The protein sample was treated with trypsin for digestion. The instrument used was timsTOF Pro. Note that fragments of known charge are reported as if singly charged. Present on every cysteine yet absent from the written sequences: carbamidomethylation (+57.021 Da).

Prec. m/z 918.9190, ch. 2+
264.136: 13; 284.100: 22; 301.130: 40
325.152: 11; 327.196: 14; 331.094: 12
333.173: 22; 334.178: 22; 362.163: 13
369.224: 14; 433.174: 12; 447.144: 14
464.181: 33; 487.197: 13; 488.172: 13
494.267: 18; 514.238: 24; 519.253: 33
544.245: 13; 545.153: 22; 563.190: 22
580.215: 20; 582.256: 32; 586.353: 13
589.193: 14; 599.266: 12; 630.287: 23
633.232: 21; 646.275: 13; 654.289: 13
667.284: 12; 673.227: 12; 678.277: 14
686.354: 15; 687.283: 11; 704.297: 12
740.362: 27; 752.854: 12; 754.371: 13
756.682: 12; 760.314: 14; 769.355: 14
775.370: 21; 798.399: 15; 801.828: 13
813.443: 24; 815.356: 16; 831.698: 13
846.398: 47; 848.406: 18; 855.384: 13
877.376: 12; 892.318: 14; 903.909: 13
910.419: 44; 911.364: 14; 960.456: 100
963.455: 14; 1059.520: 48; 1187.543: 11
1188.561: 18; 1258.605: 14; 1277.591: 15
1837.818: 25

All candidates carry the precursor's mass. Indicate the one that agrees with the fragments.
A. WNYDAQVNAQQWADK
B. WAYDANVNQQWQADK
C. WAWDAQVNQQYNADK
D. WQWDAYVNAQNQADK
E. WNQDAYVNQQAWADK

Answer: A (WNYDAQVNAQQWADK). Count the b and y ions that match: 9 for A, 2 for B, 1 for C, 2 for D and 7 for E.

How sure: 99%
Annotation: y3 = 333.173; y4 = 519.253; y6 = 775.370; y7 = 846.398; y8 = 960.456; y9 = 1059.520; y11 = 1258.605; b2 = 301.130; b7 = 877.376; y5-NH3 = 630.287; b2-NH3 = 284.100; b5-NH3 = 633.232; b6-H2O = 760.314; precursor-NH3 2+ = 910.419; AQQW internal = 514.238